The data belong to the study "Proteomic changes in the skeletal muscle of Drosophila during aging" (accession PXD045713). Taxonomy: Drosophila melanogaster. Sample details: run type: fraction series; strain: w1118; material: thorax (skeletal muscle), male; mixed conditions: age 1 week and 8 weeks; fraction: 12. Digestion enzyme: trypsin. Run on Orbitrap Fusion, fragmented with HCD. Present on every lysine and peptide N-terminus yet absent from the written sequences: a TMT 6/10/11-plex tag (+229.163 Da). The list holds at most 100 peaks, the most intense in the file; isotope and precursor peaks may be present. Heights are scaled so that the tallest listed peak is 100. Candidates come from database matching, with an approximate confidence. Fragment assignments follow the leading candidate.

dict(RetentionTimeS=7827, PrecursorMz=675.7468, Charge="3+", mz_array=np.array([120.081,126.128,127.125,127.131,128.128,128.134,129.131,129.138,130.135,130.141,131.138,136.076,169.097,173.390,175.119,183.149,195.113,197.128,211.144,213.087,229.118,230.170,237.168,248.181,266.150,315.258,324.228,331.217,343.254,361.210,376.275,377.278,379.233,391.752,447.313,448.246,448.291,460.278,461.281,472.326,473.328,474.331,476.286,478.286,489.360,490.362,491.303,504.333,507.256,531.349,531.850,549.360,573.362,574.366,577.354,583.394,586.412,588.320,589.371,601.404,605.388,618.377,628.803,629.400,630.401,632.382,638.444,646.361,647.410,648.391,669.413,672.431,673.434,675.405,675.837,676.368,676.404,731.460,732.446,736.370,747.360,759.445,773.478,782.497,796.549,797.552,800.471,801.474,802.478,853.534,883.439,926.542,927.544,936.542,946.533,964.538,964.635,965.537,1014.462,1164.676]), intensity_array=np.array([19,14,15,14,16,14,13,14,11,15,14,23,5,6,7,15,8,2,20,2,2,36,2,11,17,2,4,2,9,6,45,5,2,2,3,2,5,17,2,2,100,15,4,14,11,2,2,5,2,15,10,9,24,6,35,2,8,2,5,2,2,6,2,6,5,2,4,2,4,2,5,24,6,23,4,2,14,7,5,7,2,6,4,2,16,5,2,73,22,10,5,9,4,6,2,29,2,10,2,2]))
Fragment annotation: 376.275 y(1) +K; 473.328 y(2) +P; 237.168 y(2)^2+; 586.412 y(3) +I; 796.549 y(5) +PL; 964.635 y(7) +PA; 531.349 y(8)^2+ +P; 361.210 b(1) +M; 460.278 b(2) +V; 573.362 b(3) +L; 672.431 b(4) +V; 801.474 b(5) +E; 964.538 b(6) +Y; 946.533 b(6)-18; 773.478 a(5); 936.542 a(6); 169.097 int(PA); 183.149 int(PL-28); 195.113 int(PP); 211.144 int(PL); 229.118 int(VE); 266.150 int(PPA); 324.228 int(PLI); 379.233 int(PAPL); 476.286 int(PPAPL); 589.371 int(PPAPLI); 136.076 imm. Y; 230.170 intact tag; 126.128 tag reporter; 127.125 tag reporter; 127.131 tag reporter; 128.128 tag reporter; 128.134 tag reporter; 129.131 tag reporter; 129.138 tag reporter; 130.135 tag reporter; 130.141 tag reporter; 131.138 tag reporter; 377.278 y(1) M+1; 461.281 b(2) M+1; 474.331 y(2) M+1; 531.850 y(8)^2+ M+1; 574.366 b(3) M+1; 673.434 b(4) M+1; 797.552 y(5) M+1; 802.478 b(5) M+1; 965.537 b(6) M+1
Peptide call: MVLVEYPPAPLIPK
Chance of being right: 99%
PTMs: only the fixed ones; Theoretical neutral mass: 2024.2150 Da; Intensity explained: 70%; Source protein: Titin (sls, Q9I7U4); Protein positions: 14893-14906; Precursor neutral mass: 2024.219 Da